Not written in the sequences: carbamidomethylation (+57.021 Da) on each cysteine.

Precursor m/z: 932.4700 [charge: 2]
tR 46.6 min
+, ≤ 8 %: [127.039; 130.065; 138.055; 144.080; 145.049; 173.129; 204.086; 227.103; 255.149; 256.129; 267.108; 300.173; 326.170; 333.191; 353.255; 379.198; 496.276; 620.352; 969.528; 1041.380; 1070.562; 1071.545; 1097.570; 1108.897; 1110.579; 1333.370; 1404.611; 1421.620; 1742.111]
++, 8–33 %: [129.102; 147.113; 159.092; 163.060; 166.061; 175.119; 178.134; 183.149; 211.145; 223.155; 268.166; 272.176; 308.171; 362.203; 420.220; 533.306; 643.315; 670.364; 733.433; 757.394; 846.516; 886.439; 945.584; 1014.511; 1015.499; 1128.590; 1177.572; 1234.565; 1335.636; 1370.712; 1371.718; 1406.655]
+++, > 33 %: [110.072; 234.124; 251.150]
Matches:
1. AITATATGYQESHLSSAR: 0.90
Elemental formula: C78H126N24O29
Calculated mass: 1862.9123 Da
Error: +7.1 ppm
Share of listed intensity explained: 29%
Assignments:
- 175.119: y1
- 333.191: y3
- 420.220: y4
- 533.306: y5
- 670.364: y6
- 757.394: y7
- 886.439: y8
- 1014.511: y9
- 1177.572: y10
- 1234.565: y11
- 1335.636: y12
- 1406.655: y13
- 268.166: b3-H2O
- 110.072: immonium H

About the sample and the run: The biological source of the sample is Homo sapiens. Frag. method: HCD.